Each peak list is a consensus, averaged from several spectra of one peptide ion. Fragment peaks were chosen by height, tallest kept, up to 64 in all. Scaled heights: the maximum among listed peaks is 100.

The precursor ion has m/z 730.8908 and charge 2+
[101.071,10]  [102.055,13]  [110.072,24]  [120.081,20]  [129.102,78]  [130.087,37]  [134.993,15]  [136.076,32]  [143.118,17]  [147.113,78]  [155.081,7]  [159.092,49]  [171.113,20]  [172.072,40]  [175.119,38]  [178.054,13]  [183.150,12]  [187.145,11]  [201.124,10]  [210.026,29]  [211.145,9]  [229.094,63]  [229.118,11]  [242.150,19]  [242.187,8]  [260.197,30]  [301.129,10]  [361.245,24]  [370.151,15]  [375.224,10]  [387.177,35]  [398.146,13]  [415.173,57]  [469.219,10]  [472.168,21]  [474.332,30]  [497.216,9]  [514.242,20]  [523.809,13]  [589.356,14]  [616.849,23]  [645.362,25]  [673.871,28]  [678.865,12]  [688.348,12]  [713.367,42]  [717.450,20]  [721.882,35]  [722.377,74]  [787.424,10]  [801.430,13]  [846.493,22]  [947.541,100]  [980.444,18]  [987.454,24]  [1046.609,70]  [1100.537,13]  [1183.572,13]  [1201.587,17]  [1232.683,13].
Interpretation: NGGWVTEKDITIK (99%)
Modifications: none
Molecular formula: C65H105N17O21
Calculated monoisotopic mass: 1459.7671 Da
Share of listed intensity explained: 72%
Stretches of unproven order: none
Explained peaks:
947.541 → y8
147.113 → y1
129.102 → y1-H2O
722.377 → precursor-NH3 2+
1046.609 → y9
229.094 → b3
415.173 → b4
159.092 → imm W
172.072 → b2
130.087 → y1-NH3
721.882 → precursor-H2O 2+
387.177 → a4
260.197 → y2
474.332 → y4
673.871 → y12 2+
645.362 → y11 2+
361.245 → y3
987.454 → b9
616.849 → y10 2+
846.493 → y7
717.450 → y6
514.242 → b5
1201.587 → b11
589.356 → y5
398.146 → b4-NH3
1232.683 → y10
1100.537 → b10
523.809 → y9 2+
102.055 → imm E
1183.572 → b11-H2O
229.118 → internal-DI
201.124 → internal-VT
301.129 → internal-GGW
497.216 → b5-NH3
242.187 → y2-H2O

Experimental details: The sample under study is from Escherichia coli. The technique used to fragment the peptides was HCD.